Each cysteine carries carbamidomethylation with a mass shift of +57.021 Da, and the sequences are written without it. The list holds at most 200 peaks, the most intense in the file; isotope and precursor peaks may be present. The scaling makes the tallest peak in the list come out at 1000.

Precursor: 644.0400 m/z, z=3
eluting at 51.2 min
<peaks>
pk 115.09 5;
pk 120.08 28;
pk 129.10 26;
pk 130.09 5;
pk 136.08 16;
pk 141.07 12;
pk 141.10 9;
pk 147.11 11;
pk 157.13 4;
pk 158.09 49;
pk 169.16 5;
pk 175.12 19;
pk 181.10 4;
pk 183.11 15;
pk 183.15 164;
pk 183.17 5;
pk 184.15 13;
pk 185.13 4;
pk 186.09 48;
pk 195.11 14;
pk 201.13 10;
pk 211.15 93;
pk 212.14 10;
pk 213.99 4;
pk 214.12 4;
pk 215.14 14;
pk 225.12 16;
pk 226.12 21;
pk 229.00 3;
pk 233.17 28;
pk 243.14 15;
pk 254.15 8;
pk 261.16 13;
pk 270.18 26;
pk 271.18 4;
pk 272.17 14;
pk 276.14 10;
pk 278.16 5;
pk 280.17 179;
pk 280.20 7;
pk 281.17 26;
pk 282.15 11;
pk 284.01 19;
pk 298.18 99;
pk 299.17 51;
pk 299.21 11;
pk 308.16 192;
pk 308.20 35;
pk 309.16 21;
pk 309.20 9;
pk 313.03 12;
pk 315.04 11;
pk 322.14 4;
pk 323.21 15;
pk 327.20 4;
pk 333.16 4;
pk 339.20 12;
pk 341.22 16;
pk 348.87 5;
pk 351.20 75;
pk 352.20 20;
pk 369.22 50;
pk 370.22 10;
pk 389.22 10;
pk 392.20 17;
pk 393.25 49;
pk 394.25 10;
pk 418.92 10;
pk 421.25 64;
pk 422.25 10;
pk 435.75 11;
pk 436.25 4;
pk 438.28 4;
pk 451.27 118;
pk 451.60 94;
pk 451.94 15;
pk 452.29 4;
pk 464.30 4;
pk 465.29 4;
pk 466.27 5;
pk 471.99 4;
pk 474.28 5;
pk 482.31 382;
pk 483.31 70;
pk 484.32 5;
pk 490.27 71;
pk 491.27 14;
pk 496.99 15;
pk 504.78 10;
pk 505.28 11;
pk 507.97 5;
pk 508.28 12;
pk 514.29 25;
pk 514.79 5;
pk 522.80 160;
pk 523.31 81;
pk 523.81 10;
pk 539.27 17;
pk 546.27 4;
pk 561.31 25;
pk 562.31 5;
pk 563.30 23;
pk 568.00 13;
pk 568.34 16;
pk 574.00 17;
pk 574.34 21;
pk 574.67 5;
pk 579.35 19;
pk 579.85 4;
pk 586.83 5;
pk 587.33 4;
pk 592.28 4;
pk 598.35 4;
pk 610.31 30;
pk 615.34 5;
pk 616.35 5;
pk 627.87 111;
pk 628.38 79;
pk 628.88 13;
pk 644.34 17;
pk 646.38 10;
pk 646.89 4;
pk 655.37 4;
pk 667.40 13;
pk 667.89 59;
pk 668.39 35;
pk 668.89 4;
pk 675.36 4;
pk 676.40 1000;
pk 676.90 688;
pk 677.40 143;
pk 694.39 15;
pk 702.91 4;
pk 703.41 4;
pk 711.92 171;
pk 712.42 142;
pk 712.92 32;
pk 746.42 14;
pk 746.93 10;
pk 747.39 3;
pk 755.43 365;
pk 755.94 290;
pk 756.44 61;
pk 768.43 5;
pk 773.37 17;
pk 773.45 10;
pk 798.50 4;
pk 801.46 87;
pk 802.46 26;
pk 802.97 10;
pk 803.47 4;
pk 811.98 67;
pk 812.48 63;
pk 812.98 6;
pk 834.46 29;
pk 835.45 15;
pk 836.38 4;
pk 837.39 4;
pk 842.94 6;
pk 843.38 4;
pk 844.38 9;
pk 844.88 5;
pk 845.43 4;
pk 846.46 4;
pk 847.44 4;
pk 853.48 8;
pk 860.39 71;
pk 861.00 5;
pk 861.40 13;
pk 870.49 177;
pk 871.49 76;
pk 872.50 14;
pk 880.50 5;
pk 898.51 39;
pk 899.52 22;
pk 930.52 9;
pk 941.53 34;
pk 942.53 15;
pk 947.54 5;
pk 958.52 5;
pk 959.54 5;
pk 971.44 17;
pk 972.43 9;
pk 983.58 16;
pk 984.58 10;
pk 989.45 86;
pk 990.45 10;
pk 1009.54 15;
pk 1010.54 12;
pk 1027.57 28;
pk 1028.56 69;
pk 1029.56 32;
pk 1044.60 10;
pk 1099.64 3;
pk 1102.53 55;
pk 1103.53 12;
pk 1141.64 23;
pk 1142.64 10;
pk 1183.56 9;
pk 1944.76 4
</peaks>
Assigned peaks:
y1 175.12
y2 272.17
y4 482.31
y5++ 299.17
y6 694.39
y8++ 474.28
y9 1044.60
y9++ 522.80
y10++ 579.35
y11++ 627.87
y12++ 676.40
y13++ 711.92
y14++ 755.43
y15++ 811.98
y16+++ 574.00
b3 308.16
b4 421.25
b5 508.28
b13++ 667.40
y1-NH3 158.09
y3-NH3 352.20
y4-H2O 464.30
y8-NH3 930.52
y9-NH3 1027.57
y9-NH3++ 514.29
y12-NH3++ 667.89
y13-H2O++ 702.91
y13-NH3++ 703.41
b5-H2O 490.27
b6-H2O 561.31
a2 183.11
a3 280.17
a4 393.25
int(PL-CO) 183.15
int(PP) 195.11
int(LS) 201.13
int(PL) 211.15
int(PLS) 298.18
int(PPL) 308.20
int(PLSAP) 466.27
int(PPRPD) 563.30
int(PL-CO) M+1 184.15
a3 M+1 281.17
b3 M+1 309.16
a4 M+1 394.25
b4 M+1 422.25
y4 M+1 483.31
y4 M+2 484.32
b5-H2O M+1 491.27
y9-NH3++ M+1 514.79
y9++ M+1 523.31
y9++ M+2 523.81
b6-H2O M+1 562.31
y16+++ M+1 574.34
y16+++ M+2 574.67
y11++ M+1 628.38
y11++ M+2 628.88
y12-NH3++ M+1 668.39
y12-NH3++ M+2 668.89
y12++ M+1 676.90
y12++ M+2 677.40
y13++ M+1 712.42
y13++ M+2 712.92
y14++ M+1 755.94
y14++ M+2 756.44
y15++ M+1 812.48
y15++ M+2 812.98
Sequences that fit: {"[Gln->pyro-Glu]-QVPLSAPPLPPRPDLPPR": "99%"}
Modified residues: cyclisation to pyroglutamate on the N-terminus
Calculated mass: 1929.0836 Da
Explained intensity: 71%
Protein match: E3 ubiquitin-protein ligase CBL-C (CBLC, Q9ULV8)

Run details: The sample was prepared from Homo sapiens. Precursor fragmentation: HCD.